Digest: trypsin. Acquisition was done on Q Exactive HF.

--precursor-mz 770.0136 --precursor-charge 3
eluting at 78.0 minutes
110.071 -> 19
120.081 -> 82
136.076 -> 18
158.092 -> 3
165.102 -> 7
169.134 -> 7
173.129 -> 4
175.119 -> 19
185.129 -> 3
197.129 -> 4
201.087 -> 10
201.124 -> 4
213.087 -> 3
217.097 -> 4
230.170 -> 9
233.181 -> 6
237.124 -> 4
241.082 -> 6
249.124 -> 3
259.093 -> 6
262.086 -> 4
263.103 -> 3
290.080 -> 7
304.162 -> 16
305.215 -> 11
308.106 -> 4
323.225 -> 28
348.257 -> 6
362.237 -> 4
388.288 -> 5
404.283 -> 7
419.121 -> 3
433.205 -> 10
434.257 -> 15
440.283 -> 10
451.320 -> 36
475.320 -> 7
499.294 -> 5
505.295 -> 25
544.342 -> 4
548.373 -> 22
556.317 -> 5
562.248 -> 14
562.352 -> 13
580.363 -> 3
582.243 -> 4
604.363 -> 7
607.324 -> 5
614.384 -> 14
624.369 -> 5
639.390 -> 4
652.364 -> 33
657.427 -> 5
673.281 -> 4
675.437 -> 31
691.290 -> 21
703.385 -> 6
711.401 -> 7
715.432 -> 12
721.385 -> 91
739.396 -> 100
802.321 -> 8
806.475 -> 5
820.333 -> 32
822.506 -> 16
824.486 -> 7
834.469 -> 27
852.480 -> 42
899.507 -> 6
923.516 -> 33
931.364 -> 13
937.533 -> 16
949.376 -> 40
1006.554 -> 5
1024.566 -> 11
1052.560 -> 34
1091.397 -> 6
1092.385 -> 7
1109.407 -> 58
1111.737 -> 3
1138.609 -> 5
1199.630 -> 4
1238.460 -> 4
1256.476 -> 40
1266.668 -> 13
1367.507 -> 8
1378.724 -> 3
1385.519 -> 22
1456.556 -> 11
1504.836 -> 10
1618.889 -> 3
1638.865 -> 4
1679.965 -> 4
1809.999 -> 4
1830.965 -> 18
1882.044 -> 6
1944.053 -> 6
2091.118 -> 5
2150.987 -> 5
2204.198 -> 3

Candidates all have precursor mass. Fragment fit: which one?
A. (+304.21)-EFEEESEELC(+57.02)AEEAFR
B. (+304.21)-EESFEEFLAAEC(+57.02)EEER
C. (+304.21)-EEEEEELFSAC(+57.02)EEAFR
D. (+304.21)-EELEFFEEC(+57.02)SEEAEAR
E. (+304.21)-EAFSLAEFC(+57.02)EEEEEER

Result: E, (+304.21)-EAFSLAEFC(+57.02)EEEEEER. Series b and y, matched ions: 2 for A, 5 for B, 2 for C, 2 for D and 19 for E.

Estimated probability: 99%
Explained peaks:
175.119,y1
304.162,y2
433.205,y3
562.248,y4
691.290,y5
820.333,y6
949.376,y7
1109.407,y8
1256.476,y9
1385.519,y10
1456.556,y11
434.257,b1
505.295,b2
652.364,b3
739.396,b4
852.480,b5
923.516,b6
1052.560,b7
1199.630,b8
158.092,y1-17
673.281,y5-18
802.321,y6-18
931.364,y7-18
1091.397,y8-18
1092.385,y8-17
1238.460,y9-18
1367.507,y10-18
721.385,b4-18
834.469,b5-18
624.369,a3
711.401,a4
824.486,a5
1024.566,a7
173.129,int(SL-28)
185.129,int(LA)
201.087,int(AE)
201.124,int(SL)
241.082,int(EE-18)
259.093,int(EE)
262.086,int(C(+57.02)E-28)
290.080,int(C(+57.02)E)
308.106,int(FC(+57.02))
419.121,int(C(+57.02)EE)
120.081,immonium F
305.215,whole tag